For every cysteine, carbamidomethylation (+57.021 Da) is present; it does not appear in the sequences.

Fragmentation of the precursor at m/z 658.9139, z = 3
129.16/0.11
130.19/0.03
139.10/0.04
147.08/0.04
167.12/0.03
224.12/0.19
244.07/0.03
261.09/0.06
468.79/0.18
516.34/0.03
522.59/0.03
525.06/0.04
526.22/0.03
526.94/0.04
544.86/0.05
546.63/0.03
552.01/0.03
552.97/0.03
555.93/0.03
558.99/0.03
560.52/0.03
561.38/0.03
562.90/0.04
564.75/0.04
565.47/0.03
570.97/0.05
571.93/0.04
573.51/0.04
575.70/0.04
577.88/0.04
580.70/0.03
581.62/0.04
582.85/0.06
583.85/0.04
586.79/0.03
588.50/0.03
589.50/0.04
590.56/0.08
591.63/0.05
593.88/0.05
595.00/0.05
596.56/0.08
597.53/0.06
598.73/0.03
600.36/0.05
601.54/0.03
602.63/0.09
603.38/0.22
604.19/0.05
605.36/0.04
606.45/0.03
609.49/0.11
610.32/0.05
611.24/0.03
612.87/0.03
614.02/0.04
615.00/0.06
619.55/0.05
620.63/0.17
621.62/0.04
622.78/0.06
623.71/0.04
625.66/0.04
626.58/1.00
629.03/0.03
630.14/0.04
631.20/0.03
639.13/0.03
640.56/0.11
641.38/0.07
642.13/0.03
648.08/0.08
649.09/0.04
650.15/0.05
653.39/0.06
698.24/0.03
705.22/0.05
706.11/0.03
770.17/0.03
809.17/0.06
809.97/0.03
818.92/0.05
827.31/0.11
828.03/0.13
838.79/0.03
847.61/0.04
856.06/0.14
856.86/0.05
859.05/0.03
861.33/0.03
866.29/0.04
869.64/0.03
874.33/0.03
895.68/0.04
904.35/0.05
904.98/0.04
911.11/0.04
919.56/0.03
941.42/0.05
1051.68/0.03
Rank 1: S(+79.97)PGDEDDKDCKEEENK (confidence 0.99)
Modifications: phosphorylation on S1 | Precursor error: +0.1 ppm | Matched intensity: 38% | Cleavages seen: 7 of 15 | Taxon: Homo sapiens
Ions assigned:
* 626.58 = prec-H3PO4^3
* 603.38 = y15^3
* 224.12 = b3-H3PO4
* 468.79 = y7^2
* 856.06 = y14^2
* 827.31 = y13^2
* 129.16 = y1-H2O
* 648.08 = y10^2 or y5
* 590.56 = y9^2
* 261.09 = y2
* 941.42 = b9-H3PO4
* 147.08 = y1
* 167.12 = b2-H3PO4
* 698.24 = b7-H3PO4

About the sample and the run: This sample is of Homo sapiens origin. Tissue sections lysed in Rapigest (FFPE after xylene/ethanol deparaffinisation, 90°C), reduced, alkylated, trypsin digested, spiked with SIL peptides, C18 desalted and Fe-NTA enriched on AssayMAP Bravo; PRM on Orbitrap Fusion Lumos. The sample: material: fresh frozen brain tissue; clinical group: normal brain. Instrument = Orbitrap Fusion Lumos. Fragment m/z values are accurate only to about 0.5.